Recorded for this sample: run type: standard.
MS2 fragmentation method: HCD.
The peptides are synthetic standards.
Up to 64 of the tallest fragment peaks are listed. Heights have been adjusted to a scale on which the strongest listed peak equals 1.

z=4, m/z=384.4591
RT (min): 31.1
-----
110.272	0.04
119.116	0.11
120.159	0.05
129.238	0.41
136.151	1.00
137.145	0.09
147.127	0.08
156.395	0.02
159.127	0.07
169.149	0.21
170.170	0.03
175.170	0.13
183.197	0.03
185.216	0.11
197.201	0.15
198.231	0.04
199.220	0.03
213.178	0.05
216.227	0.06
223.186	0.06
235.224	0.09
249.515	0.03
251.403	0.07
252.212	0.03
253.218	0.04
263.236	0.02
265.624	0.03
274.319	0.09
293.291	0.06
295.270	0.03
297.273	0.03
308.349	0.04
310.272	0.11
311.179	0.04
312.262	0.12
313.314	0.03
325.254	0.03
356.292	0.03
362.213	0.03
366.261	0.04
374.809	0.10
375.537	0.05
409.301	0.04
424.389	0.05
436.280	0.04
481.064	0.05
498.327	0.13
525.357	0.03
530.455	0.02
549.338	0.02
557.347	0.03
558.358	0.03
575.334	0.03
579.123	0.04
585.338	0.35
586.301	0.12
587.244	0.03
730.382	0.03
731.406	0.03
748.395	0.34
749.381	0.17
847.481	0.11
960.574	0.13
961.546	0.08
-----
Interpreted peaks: no ion series assigned
Sequence: YSKPVLVYSWHR (prob. 0.60)
Measured neutral mass: 1533.807 Da